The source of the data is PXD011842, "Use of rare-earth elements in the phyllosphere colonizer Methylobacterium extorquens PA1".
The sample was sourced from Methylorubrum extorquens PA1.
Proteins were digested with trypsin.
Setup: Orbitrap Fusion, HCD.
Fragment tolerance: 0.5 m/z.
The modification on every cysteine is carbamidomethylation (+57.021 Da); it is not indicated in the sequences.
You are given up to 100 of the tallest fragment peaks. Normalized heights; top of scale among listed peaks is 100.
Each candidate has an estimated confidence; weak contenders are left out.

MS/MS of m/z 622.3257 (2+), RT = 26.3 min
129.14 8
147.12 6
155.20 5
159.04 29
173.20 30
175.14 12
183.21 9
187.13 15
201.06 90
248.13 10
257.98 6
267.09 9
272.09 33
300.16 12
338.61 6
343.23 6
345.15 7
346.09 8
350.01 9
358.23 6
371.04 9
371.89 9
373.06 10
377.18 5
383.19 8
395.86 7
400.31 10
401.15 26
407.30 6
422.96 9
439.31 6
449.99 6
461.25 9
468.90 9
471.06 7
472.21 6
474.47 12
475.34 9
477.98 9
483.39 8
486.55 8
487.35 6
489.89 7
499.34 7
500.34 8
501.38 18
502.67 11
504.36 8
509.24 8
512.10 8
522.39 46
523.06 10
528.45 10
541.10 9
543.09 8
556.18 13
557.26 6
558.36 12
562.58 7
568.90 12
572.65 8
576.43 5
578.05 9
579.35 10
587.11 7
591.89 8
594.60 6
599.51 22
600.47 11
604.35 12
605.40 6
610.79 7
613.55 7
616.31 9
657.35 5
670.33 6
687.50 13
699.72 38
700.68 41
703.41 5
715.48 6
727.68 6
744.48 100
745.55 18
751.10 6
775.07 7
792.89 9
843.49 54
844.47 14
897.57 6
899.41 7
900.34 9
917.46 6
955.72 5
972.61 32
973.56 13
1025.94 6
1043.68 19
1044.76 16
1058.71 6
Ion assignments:
147.12 → y1
248.13 → y2
345.15 → y3
501.38 → y4
687.50 → y5
744.48 → y6
843.49 → y7
972.61 → y8
1043.68 → y9
522.39 → y9 2+
201.06 → b2
272.09 → b3
401.15 → b4
500.34 → b5
899.41 → b8
129.14 → y1-H2O
483.39 → y4-H2O
670.33 → y5-NH3
183.21 → b2-H2O
383.19 → b4-H2O
173.20 → a2
373.06 → y6 2+ or a4
159.04 → Imm-W
745.55 → y6 iso1
844.47 → y7 iso1
973.56 → y8 iso1
1044.76 → y9 iso1
Proposed sequence: AEAEVGWRPTK [confident, 99%]
Modified residues: none; Molecular formula: C55H86N16O17; Intensity explained: 49%; Neutral mass: 1242.637 Da; Residues the ladder does not order: A1-E2